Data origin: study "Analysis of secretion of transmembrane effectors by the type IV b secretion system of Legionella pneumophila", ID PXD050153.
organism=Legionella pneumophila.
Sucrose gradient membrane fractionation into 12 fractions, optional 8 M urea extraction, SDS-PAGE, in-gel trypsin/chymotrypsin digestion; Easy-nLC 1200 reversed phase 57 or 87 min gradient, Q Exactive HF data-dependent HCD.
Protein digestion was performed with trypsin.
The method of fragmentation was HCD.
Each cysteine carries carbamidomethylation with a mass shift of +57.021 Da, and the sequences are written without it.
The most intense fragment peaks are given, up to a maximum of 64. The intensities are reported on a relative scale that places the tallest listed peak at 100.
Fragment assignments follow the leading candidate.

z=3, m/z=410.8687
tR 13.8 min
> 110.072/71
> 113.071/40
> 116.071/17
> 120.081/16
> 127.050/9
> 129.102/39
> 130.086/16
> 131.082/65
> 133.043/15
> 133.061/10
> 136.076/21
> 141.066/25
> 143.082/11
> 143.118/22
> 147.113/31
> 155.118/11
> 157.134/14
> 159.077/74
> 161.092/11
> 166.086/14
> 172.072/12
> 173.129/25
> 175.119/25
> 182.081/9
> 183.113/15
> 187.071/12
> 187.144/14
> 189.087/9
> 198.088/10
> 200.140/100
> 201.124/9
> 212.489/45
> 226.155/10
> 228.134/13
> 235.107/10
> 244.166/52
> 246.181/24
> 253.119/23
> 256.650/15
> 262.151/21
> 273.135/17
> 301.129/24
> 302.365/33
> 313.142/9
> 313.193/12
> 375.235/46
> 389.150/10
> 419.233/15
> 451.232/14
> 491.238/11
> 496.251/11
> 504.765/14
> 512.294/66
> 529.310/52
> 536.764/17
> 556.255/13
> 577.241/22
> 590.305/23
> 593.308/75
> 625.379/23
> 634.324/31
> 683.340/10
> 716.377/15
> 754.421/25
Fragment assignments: 110.072: Imm-H, 131.082: a2, 141.066: b2-H2O, 159.077: b2, 175.119: y1, 198.088: b3-H2O, 256.650: y4++, 262.151: y2, 313.193: y5++, 375.235: y3, 419.233: y7-CH4SO++, 451.232: y7++, 504.765: y9-CH4SO++, 512.294: y4, 536.764: y9++, 625.379: y5, 754.421: y6
Best match: GTGNM[Oxidation]EIHLSR (almost certain)
Elemental formula: C49H83N17O18S; Intensity explained: 34%; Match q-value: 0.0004; Protein match: Transcription termination factor Rho (rho, A0A0C9P9X4); Position in protein: 337-347; Taxon: Legionella pneumophila; Precursor neutral mass: 1229.584 Da